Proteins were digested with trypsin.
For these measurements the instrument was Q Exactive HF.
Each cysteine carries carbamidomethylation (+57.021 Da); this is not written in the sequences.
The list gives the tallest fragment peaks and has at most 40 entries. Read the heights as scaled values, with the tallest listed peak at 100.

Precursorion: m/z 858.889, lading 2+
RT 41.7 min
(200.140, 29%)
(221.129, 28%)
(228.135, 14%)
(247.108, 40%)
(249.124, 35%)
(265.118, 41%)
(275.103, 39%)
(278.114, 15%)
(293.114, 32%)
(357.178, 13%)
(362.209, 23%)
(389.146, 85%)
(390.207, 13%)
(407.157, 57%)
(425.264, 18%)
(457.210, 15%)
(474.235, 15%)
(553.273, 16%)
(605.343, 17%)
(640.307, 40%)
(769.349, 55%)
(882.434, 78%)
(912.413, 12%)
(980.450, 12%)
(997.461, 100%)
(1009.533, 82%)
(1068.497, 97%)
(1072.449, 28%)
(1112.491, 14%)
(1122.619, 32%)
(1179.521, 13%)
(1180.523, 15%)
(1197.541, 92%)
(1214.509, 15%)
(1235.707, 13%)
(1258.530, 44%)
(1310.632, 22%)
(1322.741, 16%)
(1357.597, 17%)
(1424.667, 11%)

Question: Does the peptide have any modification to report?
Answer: Yes, this peptide carries deamidation on N7.

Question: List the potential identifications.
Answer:
1. EYNIEAN(deam)IESYTNR: near certain

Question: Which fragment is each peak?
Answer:
* 997.461 = y8
* 1068.497 = y9
* 1197.541 = y10
* 389.146 = b3-H2O
* 882.434 = y7
* 407.157 = b3
* 769.349 = y6
* 265.118 = a2
* 640.307 = y5
* 275.103 = b2-H2O
* 293.114 = b2
* 200.140 = int(NI-CO)
* 1310.632 = y11
* 553.273 = y4
* 1180.523 = y10-NH3
* 278.114 = int(YN)
* 228.135 = int(NI)
* 1179.521 = y10-H2O
* 357.178 = int(NIE)
* 390.207 = y3
* 1424.667 = y12

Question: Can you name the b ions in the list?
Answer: b2 and b3.

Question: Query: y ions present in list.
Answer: y3, y4, y5, y6, y7, y8, y9, y10, y11 and y12.

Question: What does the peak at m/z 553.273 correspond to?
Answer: The peak at m/z 553.273 is the ion y4, which here means the last 4 residues (YTNR), charge 1+.

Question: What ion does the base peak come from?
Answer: m/z: 997.461 | Ion: y8 | Description: the last 8 residues (NIESYTNR), charge 1+